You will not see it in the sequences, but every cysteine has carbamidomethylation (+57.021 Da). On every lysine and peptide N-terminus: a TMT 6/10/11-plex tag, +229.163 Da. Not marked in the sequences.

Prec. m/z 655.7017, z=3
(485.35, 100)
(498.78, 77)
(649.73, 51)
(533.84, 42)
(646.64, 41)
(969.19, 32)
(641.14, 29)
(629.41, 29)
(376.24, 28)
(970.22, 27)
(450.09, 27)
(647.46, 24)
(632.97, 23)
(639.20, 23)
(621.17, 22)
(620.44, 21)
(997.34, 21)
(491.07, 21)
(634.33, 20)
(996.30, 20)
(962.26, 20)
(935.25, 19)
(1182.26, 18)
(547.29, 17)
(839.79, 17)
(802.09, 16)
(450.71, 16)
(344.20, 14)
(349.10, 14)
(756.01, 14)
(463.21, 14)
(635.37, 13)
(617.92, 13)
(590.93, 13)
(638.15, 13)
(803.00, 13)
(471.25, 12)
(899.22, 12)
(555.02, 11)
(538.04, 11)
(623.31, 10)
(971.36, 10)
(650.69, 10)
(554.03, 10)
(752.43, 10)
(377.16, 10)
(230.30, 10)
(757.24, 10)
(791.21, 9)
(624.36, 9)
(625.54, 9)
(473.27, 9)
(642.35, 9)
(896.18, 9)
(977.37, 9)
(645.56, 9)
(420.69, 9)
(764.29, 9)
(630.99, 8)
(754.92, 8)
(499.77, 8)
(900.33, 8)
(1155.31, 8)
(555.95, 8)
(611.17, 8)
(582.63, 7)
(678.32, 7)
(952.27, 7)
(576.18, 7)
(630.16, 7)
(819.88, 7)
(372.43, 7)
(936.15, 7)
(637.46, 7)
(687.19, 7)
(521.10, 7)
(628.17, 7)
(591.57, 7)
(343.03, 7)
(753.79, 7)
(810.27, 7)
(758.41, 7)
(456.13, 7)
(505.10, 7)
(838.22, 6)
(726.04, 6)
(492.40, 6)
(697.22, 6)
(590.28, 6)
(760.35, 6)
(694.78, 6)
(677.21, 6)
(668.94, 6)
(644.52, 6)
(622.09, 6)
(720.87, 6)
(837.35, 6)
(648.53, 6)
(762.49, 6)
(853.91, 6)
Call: RFLPPEPPPSWSGIR
Confidence: 99%
Elemental formula: C90[13C]4H142N23[15N]O22
Theoretical neutral mass: 1964.0835 Da
Precursor mass error: -0.1 ppm
Bond coverage: 5 of 14
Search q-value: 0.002
Peak annotations:
* 420.69 = b5^2
* 450.09 = y8^2
* 485.35 = b6^2
* 498.78 = y9^2
* 505.10 = a2
* 533.84 = b7^2
* 628.17 = b3-H2O
* 630.99 = b9^2
* 649.73 = prec-H2O^3
* 687.19 = y6-H2O
* 896.18 = b14^2
* 899.22 = y8
* 900.33 = y8+i
* 952.27 = b6-NH3
* 969.19 = b6
* 996.30 = y9

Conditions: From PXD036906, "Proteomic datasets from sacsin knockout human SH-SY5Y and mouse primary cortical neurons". Origin (species): Mus musculus. The proteins were cleaved with trypsin. Method used for fragmentation: CID. MS2 resolution: low (0.5 m/z tolerance).